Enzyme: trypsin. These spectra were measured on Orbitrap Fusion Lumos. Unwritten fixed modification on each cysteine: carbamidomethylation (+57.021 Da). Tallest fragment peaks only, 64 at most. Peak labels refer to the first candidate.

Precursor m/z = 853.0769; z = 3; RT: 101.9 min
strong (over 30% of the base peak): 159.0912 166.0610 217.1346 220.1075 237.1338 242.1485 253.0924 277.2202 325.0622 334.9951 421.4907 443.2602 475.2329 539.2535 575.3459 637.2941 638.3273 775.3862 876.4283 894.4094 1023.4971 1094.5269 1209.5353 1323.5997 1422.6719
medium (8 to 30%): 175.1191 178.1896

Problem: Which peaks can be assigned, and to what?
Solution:
ion	m/z
y1	175.12
y5	539.25
y6	638.33
y7	775.39
y8	876.43
y9	1023.50
y10	1094.53
y12	1323.60
y13	1422.67
b2	237.13
b6	637.29
b8	894.41
internal LQ	242.15
internal HD	253.09
immonium W	159.09

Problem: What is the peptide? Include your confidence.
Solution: VHDEGVWALQVNDAFTHVYSGGR
Conf.: 0.99
Runners-up: none

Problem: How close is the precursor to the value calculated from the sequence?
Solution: The error is -2.2 ppm, given a calculated m/z of 853.0788.

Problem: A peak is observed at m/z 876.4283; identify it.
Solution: At m/z 876.4283 the ion is y8, which denotes the last 8 residues (THVYSGGR), charge 1+.